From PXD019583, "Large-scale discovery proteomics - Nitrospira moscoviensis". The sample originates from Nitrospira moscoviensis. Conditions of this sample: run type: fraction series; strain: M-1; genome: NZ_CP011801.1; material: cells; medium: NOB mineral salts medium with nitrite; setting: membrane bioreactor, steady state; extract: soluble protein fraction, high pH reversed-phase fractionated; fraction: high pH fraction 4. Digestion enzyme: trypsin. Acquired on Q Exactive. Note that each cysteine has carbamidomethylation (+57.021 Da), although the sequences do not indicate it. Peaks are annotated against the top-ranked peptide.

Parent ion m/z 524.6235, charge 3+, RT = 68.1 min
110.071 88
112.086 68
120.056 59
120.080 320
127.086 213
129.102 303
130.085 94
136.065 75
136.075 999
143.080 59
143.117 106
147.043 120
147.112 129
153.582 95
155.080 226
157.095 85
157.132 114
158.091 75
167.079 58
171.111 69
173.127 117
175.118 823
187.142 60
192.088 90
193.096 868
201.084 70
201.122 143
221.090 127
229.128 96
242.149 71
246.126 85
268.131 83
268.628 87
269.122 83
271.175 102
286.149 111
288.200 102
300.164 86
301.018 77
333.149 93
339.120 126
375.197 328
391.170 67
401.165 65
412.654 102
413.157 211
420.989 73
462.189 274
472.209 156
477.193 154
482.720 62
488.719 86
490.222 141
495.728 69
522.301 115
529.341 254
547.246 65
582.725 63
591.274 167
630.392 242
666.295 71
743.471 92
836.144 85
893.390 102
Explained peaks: 175.118 y1+; 288.200 y2+; 529.341 y5+; 630.392 y6+; 743.471 y7+; 201.122 b2+; 158.091 y1-NH3+; 271.175 y2-NH3+; 173.127 a2+; 112.086 Imm-R-NH3
Rank 1: VTSPSEVELTGALIR
Certainty: 0.90
PTMs: none | Chemical formula: C68H118N18O24 | Theoretical neutral mass: 1570.8566 Da | Error: -5.1 ppm | Explained intensity: 20% | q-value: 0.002 | From protein: Uncharacterized protein (NITMOv2_1173, A0A0K2G9R6) | Order not fixed by the main ion series: V1-T2, S3-E8, G11-L13